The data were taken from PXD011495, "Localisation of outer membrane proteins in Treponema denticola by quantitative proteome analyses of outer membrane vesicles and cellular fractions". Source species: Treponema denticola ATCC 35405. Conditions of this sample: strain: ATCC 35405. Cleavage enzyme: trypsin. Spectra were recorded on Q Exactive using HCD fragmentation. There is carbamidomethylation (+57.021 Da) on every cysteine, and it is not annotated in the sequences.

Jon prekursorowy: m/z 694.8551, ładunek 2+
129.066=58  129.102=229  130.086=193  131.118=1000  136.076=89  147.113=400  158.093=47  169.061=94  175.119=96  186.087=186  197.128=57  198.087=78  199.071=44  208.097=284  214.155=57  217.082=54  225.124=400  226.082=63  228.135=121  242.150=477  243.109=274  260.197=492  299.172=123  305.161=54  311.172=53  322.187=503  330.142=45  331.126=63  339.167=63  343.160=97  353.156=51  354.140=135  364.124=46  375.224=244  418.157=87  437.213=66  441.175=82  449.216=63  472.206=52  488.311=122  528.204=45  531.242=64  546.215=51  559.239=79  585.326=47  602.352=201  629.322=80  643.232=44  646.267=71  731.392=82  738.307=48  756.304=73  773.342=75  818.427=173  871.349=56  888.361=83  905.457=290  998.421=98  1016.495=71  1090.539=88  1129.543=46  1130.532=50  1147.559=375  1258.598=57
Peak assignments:
129.102 y1-H2O
130.086 y1-NH3
147.113 y1
158.093 internal QG-CO
186.087 internal QG
199.071 internal SE-H2O
214.155 a2
217.082 internal SE
225.124 b2-NH3
228.135 internal NL
242.150 b2
243.109 internal QGG
260.197 y2
299.172 b3
330.142 internal GGQS
331.126 internal SEN
339.167 b4-NH3
343.160 internal NLD
375.224 y3
418.157 internal SSEN
472.206 internal ENLD
488.311 y4
585.326 y5-NH3
602.352 y5
731.392 y6
818.427 y7
905.457 y8
1016.495 y9-NH3
1090.539 y10
1129.543 y11-H2O
1130.532 y11-NH3
1147.559 y11
1258.598 y12-NH3
Proposed peptides:
1. LQGGQSSENLDIK (firm, 99%)
Modifications: none; Elemental formula: C57H97N17O23; Mass error: +1.0 ppm; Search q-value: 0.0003; Protein match: Chemotaxis protein CheW (cheW-1, F7IUZ1); Position in protein: 192-204; Protein's organism: Treponema denticola; Observed mass: 1387.696 Da; Order not fixed by the main ion series: L1-Q2, G4-Q5